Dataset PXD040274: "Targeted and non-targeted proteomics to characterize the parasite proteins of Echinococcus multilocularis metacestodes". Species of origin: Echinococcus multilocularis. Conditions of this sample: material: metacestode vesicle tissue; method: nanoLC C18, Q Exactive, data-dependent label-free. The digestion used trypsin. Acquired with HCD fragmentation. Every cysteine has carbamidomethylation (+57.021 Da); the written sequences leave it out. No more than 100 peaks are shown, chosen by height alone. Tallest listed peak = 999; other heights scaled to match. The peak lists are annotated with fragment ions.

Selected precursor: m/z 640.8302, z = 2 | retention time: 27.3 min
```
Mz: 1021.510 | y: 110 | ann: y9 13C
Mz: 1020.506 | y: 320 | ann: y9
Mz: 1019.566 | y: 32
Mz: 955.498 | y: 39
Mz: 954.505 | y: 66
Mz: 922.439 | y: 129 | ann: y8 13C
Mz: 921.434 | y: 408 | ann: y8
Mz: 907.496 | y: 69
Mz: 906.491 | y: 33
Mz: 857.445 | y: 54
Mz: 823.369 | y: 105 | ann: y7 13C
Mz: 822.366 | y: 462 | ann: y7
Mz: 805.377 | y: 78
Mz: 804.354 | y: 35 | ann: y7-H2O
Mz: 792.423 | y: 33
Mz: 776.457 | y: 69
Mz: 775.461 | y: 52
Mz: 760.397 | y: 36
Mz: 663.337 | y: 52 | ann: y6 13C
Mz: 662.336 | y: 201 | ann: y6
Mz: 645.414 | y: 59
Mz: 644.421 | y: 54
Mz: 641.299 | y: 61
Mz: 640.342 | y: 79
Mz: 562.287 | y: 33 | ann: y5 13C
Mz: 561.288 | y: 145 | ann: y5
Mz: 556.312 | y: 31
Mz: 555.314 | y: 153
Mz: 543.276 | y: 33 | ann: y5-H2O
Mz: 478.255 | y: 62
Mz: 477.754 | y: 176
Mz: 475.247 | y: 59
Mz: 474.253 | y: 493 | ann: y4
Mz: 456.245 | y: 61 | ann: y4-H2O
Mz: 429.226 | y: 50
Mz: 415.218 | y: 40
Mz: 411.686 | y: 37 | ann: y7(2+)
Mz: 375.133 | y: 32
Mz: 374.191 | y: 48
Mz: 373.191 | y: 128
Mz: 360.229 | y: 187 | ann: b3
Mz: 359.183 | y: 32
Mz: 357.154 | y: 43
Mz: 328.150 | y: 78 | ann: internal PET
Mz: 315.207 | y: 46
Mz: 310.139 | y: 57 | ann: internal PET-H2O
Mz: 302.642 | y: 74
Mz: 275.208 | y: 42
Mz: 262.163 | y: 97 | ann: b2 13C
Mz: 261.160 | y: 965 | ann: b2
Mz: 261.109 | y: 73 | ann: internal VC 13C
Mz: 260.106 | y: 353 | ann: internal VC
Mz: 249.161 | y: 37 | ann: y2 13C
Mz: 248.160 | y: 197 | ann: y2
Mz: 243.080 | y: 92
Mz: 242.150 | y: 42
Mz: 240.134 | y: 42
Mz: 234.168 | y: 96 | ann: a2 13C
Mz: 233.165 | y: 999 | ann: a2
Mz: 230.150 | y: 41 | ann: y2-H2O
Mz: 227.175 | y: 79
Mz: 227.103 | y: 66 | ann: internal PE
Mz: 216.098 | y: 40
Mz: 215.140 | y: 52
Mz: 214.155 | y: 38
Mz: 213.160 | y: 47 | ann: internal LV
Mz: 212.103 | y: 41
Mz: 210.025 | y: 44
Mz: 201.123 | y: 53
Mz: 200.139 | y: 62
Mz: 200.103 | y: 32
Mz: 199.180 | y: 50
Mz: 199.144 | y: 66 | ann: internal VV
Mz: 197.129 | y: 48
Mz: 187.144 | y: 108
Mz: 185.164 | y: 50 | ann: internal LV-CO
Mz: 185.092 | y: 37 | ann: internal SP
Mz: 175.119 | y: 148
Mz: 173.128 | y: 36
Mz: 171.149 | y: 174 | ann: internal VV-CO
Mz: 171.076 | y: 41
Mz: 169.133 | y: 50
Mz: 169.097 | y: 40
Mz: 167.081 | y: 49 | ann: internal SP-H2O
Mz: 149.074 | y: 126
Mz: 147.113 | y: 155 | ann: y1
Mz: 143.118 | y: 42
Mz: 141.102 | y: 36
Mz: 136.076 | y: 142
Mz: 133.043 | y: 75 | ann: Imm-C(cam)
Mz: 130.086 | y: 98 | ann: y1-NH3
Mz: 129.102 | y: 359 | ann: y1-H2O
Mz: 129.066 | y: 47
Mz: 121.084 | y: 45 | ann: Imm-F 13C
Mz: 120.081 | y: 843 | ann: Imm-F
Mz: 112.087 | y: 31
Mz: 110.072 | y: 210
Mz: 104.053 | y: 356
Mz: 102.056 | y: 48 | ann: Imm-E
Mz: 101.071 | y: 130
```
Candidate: FLVVCTSPETK, almost certain
Modifications: only the fixed ones
Chemical formula: C57H93N13O18S
Theoretical neutral mass: 1279.6482 Da
Error: -1.9 ppm
Cleavages seen: 8 of 10
Taxon: Echinococcus multilocularis
Observed mass: 1279.646 Da